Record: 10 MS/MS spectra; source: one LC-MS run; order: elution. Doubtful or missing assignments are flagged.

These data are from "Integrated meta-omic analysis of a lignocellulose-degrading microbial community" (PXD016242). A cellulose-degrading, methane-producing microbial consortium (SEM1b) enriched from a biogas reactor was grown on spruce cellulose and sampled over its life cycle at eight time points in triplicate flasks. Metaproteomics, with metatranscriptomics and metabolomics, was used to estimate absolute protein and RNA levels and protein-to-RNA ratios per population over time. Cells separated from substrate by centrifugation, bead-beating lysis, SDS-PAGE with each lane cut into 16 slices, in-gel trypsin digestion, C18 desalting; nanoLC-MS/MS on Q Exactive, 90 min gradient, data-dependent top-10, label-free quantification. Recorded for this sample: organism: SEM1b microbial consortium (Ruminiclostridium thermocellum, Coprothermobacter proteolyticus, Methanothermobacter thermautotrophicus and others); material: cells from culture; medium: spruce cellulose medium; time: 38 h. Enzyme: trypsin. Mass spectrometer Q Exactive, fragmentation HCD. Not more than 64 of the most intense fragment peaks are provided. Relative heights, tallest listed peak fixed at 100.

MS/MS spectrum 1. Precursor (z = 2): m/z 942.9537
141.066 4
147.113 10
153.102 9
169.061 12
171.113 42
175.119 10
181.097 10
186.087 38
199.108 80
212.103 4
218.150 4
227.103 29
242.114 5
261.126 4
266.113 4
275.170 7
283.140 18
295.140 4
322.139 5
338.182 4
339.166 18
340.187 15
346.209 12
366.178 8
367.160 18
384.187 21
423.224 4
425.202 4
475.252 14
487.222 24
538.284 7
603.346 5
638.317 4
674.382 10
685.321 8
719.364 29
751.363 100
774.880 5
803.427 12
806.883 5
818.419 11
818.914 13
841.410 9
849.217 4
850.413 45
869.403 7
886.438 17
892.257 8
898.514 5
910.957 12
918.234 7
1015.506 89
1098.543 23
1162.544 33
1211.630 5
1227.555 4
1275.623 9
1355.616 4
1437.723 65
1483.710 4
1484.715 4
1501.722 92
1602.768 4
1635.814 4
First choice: ANPTPEIM[Oxidation]PDEAKEAGAK
How sure: very high
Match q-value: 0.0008 | Protein's organism: Acetivibrio thermocellus | Precursor neutral mass: 1883.893 Da
Peak assignments:
  147.113 y1
  169.061 b2-NH3
  171.113 int(PT-CO)
  181.097 int(PT-H2O)
  186.087 b2
  199.108 int(PT)
  212.103 int(NP)
  218.150 y2
  227.103 int(PE)
  261.126 int(IM[Oxidation])
  266.113 b3-NH3
  275.170 y3
  283.140 b3
  340.187 int(PEI)
  346.209 y4
  366.178 b4-H2O
  367.160 b4-NH3
  384.187 b4
  425.202 int(PTPE)
  475.252 y5
  487.222 int(PEIM[Oxidation])
  538.284 int(PTPEI)
  603.346 y6
  638.317 y12^2
  674.382 y7
  685.321 int(PTPEIM[Oxidation])
  719.364 y14-CH4SO^2
  751.363 y14^2
  803.427 y8
  818.419 y16-CH4SO^2
  818.914 y16-CH4SO^2+i
  841.410 y16-H2O^2
  850.413 y16^2
  910.957 precursor-CH4SO^2
  1015.506 y10
  1098.543 y11-CH4SO
  1162.544 y11
  1211.630 y12-CH4SO
  1275.623 y12
  1437.723 y14-CH4SO
  1483.710 y14-H2O
  1484.715 y14-H2O+i
  1501.722 y14
  1602.768 y15
  1635.814 y16-CH4SO

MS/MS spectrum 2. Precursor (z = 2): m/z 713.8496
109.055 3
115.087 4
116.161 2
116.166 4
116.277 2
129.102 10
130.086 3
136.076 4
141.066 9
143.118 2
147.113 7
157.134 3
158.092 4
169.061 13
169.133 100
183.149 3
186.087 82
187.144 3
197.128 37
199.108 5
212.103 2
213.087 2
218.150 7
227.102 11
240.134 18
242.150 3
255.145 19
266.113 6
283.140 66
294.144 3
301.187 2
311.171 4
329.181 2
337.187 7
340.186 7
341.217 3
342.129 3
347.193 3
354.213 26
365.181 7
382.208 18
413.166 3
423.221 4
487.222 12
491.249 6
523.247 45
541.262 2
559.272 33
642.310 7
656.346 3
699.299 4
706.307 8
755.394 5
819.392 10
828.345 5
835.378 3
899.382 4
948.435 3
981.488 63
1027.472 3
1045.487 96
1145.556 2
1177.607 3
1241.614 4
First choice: ANPVPEIM[Oxidation]PDEAK
How sure: very high
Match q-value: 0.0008 | Protein's organism: Thermoclostridium stercorarium | Precursor neutral mass: 1425.685 Da
Peak assignments:
  129.102 y1-H2O
  130.086 y1-NH3
  147.113 y1
  158.092 a2
  169.061 b2-NH3
  169.133 int(PV-CO)
  186.087 b2
  197.128 int(PV)
  199.108 int(PE-CO)
  212.103 int(NP)
  213.087 int(PD)
  218.150 y2
  227.102 int(PE)
  255.145 a3
  266.113 b3-NH3
  283.140 b3
  311.171 int(NPV)
  329.181 y3-H2O
  340.186 int(PEI)
  342.129 int(PDE)
  347.193 y3
  354.213 a4
  365.181 b4-NH3
  382.208 b4
  413.166 int(PDEA)
  423.221 int(PVPE)
  487.222 int(PEIM[Oxidation])
  491.249 y9-CH4SO^2
  523.247 y9^2
  541.262 y5-H2O
  559.272 y5
  642.310 y6-CH4SO
  699.299 int(PEIM[Oxidation]PD)
  706.307 y6
  755.394 y7-CH4SO
  819.392 y7
  948.435 y8
  981.488 y9-CH4SO
  1027.472 y9-H2O
  1045.487 y9
  1177.607 y11-CH4SO
  1241.614 y11

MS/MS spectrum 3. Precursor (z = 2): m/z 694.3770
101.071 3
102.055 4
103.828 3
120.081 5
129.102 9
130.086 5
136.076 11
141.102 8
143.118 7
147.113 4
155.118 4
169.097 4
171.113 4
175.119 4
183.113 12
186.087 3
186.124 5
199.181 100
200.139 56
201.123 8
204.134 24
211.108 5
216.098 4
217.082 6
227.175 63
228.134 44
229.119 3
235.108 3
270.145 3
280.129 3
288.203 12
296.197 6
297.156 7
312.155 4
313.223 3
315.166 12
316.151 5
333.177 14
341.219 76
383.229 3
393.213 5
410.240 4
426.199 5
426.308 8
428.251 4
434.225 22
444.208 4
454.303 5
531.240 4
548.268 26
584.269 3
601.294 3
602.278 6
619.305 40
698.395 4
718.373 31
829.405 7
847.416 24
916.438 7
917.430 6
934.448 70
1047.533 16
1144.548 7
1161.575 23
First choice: LLNLSEVANTE[Carbamidomethyl]K
How sure: moderate
Other possibilities: LLNLSEVANTEK[Carbamidomethyl] (very low)
The fragments leave the site open.
Precursor neutral mass: 1386.739 Da
Peak assignments, taking the likeliest candidate:
  102.055 imm E
  129.102 y1-H2O
  130.086 y1-NH3
  143.118 int(VA-CO)
  147.113 y1
  171.113 int(VA)
  183.113 int(LS-H2O)
  186.087 int(AN)
  199.181 a2
  200.139 int(LN-CO)
  201.123 int(LS)
  211.108 int(EV-H2O)
  216.098 int(NT)
  217.082 int(SE)
  227.175 b2
  228.134 int(LN)
  229.119 int(EV)
  313.223 a3
  315.166 y2-H2O
  316.151 y2-NH3
  333.177 y2
  341.219 b3
  426.308 a4
  428.251 int(LNLS)
  434.225 y3
  444.208 int(NLSE)
  454.303 b4
  531.240 y4-NH3
  548.268 y4
  601.294 y5-H2O
  602.278 y5-NH3
  619.305 y5
  718.373 y6
  829.405 y7-H2O
  847.416 y7
  916.438 y8-H2O
  917.430 y8-NH3
  934.448 y8
  1047.533 y9
  1144.548 y10-NH3
  1161.575 y10

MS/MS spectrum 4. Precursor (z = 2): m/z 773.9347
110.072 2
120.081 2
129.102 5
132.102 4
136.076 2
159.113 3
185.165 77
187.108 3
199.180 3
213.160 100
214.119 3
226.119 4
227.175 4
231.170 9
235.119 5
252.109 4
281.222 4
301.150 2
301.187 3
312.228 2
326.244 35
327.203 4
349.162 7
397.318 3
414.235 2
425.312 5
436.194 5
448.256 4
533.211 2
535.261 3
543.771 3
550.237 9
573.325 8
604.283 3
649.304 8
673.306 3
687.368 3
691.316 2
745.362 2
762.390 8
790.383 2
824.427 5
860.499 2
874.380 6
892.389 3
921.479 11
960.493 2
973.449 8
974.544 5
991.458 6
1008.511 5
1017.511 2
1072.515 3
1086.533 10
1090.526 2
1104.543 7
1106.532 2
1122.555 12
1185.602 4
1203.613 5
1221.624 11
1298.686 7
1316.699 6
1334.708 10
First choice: VIIVNSPHNPTGSVL
How sure: very high
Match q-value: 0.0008 | Protein's organism: Coprothermobacter proteolyticus | Precursor neutral mass: 1545.855 Da
Peak assignments:
  110.072 imm H
  132.102 y1
  159.113 int(SV-CO)
  185.165 a2
  187.108 int(SV)
  199.180 int(II-CO)
  213.160 b2
  214.119 int(VN)
  227.175 int(II)
  231.170 y2
  235.119 int(PH)
  252.109 int(HN)
  301.150 int(VNS)
  326.244 b3
  327.203 int(IVN)
  349.162 int(PHN)
  397.318 a4
  414.235 int(IVNS)
  425.312 b4
  436.194 int(NSPH)
  573.325 y6
  604.283 int(PHNPTG)
  687.368 y7
  824.427 y8
  860.499 b8
  921.479 y9
  974.544 b9
  1008.511 y10
  1104.543 y11-H2O
  1122.555 y11
  1203.613 y12-H2O
  1221.624 y12
  1298.686 b13-H2O
  1316.699 b13
  1334.708 y13

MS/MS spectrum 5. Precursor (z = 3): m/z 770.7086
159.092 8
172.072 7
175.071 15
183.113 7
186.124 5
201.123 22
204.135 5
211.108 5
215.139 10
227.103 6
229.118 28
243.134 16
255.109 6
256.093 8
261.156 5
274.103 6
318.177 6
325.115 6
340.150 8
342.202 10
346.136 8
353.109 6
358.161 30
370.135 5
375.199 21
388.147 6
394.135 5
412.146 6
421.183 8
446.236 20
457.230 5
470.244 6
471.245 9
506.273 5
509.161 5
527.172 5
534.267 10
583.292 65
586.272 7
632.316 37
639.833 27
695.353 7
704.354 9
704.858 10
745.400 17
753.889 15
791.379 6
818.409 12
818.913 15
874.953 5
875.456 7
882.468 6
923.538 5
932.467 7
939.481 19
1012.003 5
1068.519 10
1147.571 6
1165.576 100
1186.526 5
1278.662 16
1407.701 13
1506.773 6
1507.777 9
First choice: no confident match
Precursor neutral mass: 2309.104 Da

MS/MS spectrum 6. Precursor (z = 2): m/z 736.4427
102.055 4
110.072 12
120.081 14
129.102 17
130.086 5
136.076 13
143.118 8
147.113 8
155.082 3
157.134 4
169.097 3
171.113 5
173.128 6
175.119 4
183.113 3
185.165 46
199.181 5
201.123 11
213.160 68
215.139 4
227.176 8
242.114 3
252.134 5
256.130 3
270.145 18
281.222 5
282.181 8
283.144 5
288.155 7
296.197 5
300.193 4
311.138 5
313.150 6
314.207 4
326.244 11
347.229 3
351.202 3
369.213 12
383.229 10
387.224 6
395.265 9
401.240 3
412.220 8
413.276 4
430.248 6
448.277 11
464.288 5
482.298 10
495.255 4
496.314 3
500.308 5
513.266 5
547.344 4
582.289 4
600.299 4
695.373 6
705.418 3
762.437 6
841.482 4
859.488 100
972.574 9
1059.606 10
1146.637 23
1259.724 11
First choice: unknown
Precursor neutral mass: 1470.871 Da

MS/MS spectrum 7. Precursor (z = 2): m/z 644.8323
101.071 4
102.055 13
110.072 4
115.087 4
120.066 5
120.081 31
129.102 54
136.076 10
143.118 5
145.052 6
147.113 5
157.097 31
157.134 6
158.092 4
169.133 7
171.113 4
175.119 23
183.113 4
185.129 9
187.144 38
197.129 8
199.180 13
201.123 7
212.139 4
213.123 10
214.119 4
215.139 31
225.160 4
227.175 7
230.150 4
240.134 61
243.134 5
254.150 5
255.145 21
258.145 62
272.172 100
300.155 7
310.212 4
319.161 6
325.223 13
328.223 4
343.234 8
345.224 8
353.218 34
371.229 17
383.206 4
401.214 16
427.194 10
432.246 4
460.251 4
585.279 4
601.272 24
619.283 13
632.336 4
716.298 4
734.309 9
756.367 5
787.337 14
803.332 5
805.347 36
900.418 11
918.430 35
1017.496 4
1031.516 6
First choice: GVTLIADW[Dioxidation]EPR
How sure: high
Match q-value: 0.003 | Protein's organism: Thermoclostridium stercorarium | Precursor neutral mass: 1287.650 Da
Peak assignments:
  102.055 imm E
  129.102 a2
  157.097 b2
  157.134 int(IA-CO)
  158.092 y1-NH3
  175.119 y1
  183.113 int(VT-H2O)
  185.129 int(IA)
  187.144 int(TL-CO)
  197.129 int(TL-H2O)
  199.180 int(LI-CO)
  201.123 int(VT)
  215.139 int(TL)
  227.175 int(LI)
  230.150 a3
  240.134 b3-H2O
  255.145 y2-NH3
  258.145 b3
  272.172 y2
  300.155 int(IAD)
  310.212 int(TLI-H2O)
  328.223 int(TLI)
  343.234 a4
  353.218 b4-H2O
  371.229 b4
  383.206 y3-H2O
  401.214 y3
  601.272 y4-H2O
  619.283 y4
  716.298 y5-H2O
  734.309 y5
  787.337 y6-H2O
  805.347 y6
  900.418 y7-H2O
  918.430 y7
  1017.496 b9
  1031.516 y8

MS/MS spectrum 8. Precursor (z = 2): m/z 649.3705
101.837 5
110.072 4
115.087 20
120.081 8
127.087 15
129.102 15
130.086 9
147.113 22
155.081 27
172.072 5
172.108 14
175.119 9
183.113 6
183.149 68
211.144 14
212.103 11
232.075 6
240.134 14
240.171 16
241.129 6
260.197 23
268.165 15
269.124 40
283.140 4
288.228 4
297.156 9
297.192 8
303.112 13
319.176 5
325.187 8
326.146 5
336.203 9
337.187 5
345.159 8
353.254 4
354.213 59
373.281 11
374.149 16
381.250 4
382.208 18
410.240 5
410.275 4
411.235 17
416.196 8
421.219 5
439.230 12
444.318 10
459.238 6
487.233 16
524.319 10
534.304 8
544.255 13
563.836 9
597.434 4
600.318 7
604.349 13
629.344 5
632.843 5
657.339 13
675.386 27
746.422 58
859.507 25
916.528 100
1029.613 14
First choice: GGGPIGIAAC[Carbamidomethyl]AILK
How sure: high
Other possibilities: GGGPIGLAAC[Carbamidomethyl]AILK (very low)
These differ only by I and L, which have the same mass.
Precursor neutral mass: 1296.726 Da
Peak assignments, taking the likeliest candidate:
  127.087 int(GP-CO)
  129.102 y1-H2O
  130.086 y1-NH3
  147.113 y1
  155.081 int(GP)
  172.072 b3
  183.149 int(PI-CO)
  211.144 int(PI)
  212.103 int(GGP)
  232.075 int(AC[Carbamidomethyl])
  241.129 a4
  260.197 y2
  268.165 int(GPI)
  269.124 b4
  303.112 int(AAC[Carbamidomethyl])
  325.187 int(GGPI)
  345.159 int(C[Carbamidomethyl]AI)
  354.213 a5
  373.281 y3
  374.149 int(AAC[Carbamidomethyl]A)
  381.250 int(PIGI)
  382.208 b5
  411.235 a6
  416.196 int(IAAC[Carbamidomethyl])
  421.219 b6-H2O
  439.230 b6
  444.318 y4
  534.304 b7-H2O
  563.836 y11^2
  604.349 y5
  675.386 y6
  746.422 y7
  859.507 y8
  916.528 y9
  1029.613 y10

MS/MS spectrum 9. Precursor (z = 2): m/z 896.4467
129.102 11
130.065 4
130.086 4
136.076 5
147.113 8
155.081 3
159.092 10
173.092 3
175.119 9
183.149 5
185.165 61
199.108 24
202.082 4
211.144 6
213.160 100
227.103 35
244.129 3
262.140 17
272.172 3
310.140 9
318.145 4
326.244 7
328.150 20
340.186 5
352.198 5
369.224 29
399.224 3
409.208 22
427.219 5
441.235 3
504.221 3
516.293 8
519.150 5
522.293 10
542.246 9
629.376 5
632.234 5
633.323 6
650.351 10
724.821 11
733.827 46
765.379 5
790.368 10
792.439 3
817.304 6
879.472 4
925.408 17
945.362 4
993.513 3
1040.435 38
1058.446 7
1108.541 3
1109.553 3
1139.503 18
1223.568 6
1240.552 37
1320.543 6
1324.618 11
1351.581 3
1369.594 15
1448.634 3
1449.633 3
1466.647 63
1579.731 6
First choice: LVLPETVDC[Carbamidomethyl]DQLFDK
How sure: very high
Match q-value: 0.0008 | Protein's organism: Coprothermobacter proteolyticus | Precursor neutral mass: 1790.879 Da
Peak assignments:
  129.102 y1-H2O
  130.086 y1-NH3
  147.113 y1
  183.149 int(LP-CO)
  185.165 a2
  199.108 int(PE-CO)
  211.144 int(LP)
  213.160 b2
  227.103 int(PE)
  244.129 y2-H2O
  262.140 y2
  310.140 int(PET-H2O)
  326.244 b3
  328.150 int(PET)
  340.186 int(LPE)
  409.208 y3
  427.219 int(PETV)
  441.235 int(LPET)
  519.150 int(DC[Carbamidomethyl]DQ)
  522.293 y4
  542.246 int(PETVD)
  633.323 y5-NH3
  650.351 y5
  724.821 y12-H2O^2
  733.827 y12^2
  765.379 y6
  790.368 y13^2
  925.408 y7
  1040.435 y8
  1139.503 y9
  1240.552 y10
  1351.581 y11-H2O
  1369.594 y11
  1448.634 y12-H2O
  1449.633 y12-H2O+i
  1466.647 y12
  1579.731 y13

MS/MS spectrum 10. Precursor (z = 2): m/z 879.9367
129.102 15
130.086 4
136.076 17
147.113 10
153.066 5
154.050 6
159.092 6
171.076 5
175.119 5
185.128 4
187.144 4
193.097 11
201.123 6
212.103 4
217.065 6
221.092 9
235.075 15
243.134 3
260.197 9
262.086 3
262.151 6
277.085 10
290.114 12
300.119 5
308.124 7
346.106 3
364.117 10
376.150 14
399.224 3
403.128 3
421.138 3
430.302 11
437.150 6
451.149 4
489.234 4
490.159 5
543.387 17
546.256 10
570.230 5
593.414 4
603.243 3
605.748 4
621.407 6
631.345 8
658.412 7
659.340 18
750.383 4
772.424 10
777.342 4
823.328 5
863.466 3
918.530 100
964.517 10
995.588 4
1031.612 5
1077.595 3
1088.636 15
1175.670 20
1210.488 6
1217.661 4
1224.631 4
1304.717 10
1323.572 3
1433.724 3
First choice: GYSM[Oxidation]ESGIPYDLGLIK
How sure: very high
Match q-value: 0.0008 | Protein's organism: Acetivibrio thermocellus | Precursor neutral mass: 1757.859 Da
Peak assignments:
  129.102 y1-H2O
  130.086 y1-NH3
  136.076 imm Y
  147.113 y1
  193.097 a2
  217.065 int(SM[Oxidation]-H2O)
  221.092 b2
  235.075 int(SM[Oxidation])
  260.197 y2
  277.085 int(M[Oxidation]E)
  290.114 b3-H2O
  308.124 b3
  346.106 int(SM[Oxidation]E-H2O)
  364.117 int(SM[Oxidation]E)
  376.150 int(PYD)
  399.224 int(DLGL)
  421.138 int(M[Oxidation]ESG)
  430.302 y4
  437.150 b4-H2O
  451.149 int(SM[Oxidation]ES)
  489.234 int(IPYD)
  543.387 y5
  546.256 int(PYDLG)
  658.412 y6
  659.340 int(PYDLGL)
  777.342 b8-CH4SO
  823.328 b8-H2O
  918.530 y8
  1031.612 y9
  1088.636 y10
  1175.670 y11
  1304.717 y12
  1433.724 y13-H2O